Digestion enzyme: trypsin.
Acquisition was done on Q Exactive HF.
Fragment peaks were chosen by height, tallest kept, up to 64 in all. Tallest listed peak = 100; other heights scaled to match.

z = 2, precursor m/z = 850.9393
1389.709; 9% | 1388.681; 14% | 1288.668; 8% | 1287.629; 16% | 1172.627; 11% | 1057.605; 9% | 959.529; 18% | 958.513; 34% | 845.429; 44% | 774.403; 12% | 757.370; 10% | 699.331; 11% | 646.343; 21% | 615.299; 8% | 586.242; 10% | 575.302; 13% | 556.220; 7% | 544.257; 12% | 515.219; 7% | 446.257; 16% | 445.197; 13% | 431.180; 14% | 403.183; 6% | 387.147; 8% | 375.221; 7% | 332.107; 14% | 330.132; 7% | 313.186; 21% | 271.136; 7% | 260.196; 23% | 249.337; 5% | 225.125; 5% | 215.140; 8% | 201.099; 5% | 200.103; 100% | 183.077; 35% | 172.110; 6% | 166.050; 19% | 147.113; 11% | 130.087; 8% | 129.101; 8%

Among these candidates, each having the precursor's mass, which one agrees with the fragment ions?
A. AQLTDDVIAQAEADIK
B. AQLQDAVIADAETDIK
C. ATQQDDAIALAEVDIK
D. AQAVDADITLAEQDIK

(A)
How many b and y ions does each candidate match? 15 for A, 6 for B, 3 for C and 5 for D.

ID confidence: firm, 99%
Identified fragments: 129.10: y1-H2O, 130.09: y1-NH3, 147.11: y1, 172.11: a2, 183.08: b2-NH3, 200.10: b2, 215.14: internal LT, 260.20: y2, 313.19: b3, 332.11: internal TDD, 375.22: y3, 387.15: internal AEAD, 446.26: y4, 575.30: y5, 646.34: y6, 757.37: y7-NH3, 774.40: y7, 845.43: y8, 958.51: y9, 1057.61: y10, 1172.63: y11, 1287.63: y12, 1388.68: y13